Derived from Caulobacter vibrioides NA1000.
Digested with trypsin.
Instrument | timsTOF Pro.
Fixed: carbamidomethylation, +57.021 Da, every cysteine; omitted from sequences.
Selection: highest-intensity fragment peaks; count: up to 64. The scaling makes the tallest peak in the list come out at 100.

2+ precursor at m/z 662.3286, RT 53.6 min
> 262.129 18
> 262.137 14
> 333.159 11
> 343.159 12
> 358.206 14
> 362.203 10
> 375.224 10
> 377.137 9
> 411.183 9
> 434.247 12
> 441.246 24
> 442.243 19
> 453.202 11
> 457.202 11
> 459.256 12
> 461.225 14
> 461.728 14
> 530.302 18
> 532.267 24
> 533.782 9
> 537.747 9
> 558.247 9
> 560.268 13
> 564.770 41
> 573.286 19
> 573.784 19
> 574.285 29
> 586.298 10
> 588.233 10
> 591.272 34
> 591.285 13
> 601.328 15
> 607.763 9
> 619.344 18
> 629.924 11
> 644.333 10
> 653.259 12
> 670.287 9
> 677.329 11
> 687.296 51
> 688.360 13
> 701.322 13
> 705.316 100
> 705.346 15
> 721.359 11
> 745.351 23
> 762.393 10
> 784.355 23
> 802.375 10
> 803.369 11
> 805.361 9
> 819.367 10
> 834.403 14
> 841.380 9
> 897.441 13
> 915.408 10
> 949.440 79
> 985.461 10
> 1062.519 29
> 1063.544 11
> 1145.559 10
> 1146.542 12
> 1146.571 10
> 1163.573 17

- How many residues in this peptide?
  12 residues in total.

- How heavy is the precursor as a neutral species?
  1322.643 Da, i.e. (m/z − 1.00728) × 2.

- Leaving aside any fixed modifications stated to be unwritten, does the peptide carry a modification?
  None to report.

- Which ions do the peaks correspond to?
  262.137 y3
375.224 y4
619.344 y6
362.203 b3
591.272 b5
705.316 b6
802.375 b7
949.440 b8
1062.519 b9
1163.573 b10
601.328 y6-H2O
687.296 b6-H2O
784.355 b7-H2O
1145.559 b10-H2O
1146.542 b10-NH3
343.159 int LDN
457.202 int LDNN
459.256 int PFLT
1146.571 b10-H2O iso1

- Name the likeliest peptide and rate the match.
  FTLDNNPFLTAA
Match probability: 0.99
Other candidates: none in contention

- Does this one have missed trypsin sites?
  No, none.

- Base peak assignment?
  It is b6 at m/z 705.316: the first 6 residues (FTLDNN), charge 1+.

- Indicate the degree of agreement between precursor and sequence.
  The m/z should be 662.3326 in theory, so the error is -6.1 ppm.

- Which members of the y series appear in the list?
  y3, y4 and y6.